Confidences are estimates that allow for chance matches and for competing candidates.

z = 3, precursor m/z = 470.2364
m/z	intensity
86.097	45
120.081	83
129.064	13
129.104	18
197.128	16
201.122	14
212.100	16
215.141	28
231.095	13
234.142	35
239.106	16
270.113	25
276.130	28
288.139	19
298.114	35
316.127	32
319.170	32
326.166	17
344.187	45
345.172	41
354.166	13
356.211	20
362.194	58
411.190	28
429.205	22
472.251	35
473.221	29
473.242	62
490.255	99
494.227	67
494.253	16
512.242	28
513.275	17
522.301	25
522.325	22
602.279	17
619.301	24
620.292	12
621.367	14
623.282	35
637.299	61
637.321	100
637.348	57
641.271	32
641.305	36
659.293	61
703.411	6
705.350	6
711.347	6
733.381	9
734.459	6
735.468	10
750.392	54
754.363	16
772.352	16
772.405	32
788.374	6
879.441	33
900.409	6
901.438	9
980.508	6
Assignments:
| m/z | ion |
|---|---|
| 234.142 | y(2) |
| 362.194 | y(3) |
| 490.255 | y(4) |
| 637.321 | y(5) |
| 319.170 | y(5)^2+ |
| 750.392 | y(6) |
| 879.441 | y(7) |
| 980.508 | y(8) |
| 316.127 | b(2) |
| 429.205 | b(3) |
| 659.293 | b(5) |
| 344.187 | y(3)-H2O |
| 345.172 | y(3)-NH3 |
| 472.251 | y(4)-H2O |
| 473.242 | y(4)-NH3 |
| 619.301 | y(5)-H2O |
| 620.292 | y(5)-NH3 |
| 733.381 | y(6)-NH3 |
| 298.114 | b(2)-H2O |
| 411.190 | b(3)-H2O |
| 512.242 | b(4)-H2O |
| 641.271 | b(5)-H2O |
| 754.363 | b(6)-H2O |
| 901.438 | b(7)-H2O |
| 288.139 | a(2) |
| 231.095 | int(TE) |
| 276.130 | int(FQ) |
| 86.097 | immonium L/I |
| 120.081 | immonium F |
Assignment: EWLTELFQQSK 99%
PTMs: none | Mass error: -11.4 ppm | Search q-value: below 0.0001 | Precursor neutral mass: 1407.687 Da | Residues whose order the peaks leave open: E1-W2, S10-K11

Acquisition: Organism of origin: Homo sapiens. Experimental condition: strain: 201B7 induced pluripotent stem cell line (passage 32); material: cell lysate tryptic digest. Proteins were subjected to digestion with trypsin. The peptides were measured on TripleTOF 5600.